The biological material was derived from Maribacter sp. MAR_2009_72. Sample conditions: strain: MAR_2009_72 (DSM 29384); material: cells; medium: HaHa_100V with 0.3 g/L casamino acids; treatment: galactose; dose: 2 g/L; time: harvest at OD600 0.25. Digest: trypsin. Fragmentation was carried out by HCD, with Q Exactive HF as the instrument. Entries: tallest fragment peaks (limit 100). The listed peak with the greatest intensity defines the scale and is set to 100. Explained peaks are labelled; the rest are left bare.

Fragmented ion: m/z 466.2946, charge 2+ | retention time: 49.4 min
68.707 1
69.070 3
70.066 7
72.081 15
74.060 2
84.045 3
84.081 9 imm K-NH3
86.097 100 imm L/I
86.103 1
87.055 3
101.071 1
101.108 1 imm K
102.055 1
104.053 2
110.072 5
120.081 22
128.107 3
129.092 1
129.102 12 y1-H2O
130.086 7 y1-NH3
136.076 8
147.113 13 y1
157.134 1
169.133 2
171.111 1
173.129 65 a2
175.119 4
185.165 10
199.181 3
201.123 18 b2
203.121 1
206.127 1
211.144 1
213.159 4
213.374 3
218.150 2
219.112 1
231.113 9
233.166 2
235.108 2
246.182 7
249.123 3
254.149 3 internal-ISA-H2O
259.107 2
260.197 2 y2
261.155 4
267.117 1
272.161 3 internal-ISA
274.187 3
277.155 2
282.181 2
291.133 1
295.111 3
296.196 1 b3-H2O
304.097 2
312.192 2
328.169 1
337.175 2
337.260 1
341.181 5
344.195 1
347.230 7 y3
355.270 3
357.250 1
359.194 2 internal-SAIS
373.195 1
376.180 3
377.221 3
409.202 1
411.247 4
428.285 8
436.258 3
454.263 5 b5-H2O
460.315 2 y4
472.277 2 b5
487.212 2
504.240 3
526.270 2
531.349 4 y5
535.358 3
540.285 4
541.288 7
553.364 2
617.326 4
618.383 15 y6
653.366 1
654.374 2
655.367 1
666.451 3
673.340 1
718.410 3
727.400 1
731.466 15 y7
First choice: SIISAISIK (confident, 99%)
PTMs: none
Formula: C42H78N10O13
Theoretical neutral mass: 930.5750 Da
Mass error: -0.4 ppm
Share of listed intensity explained: 55%
Cleavages seen: 7 of 8
Precursor neutral mass: 930.575 Da
Order not fixed by the main ion series: S1-I2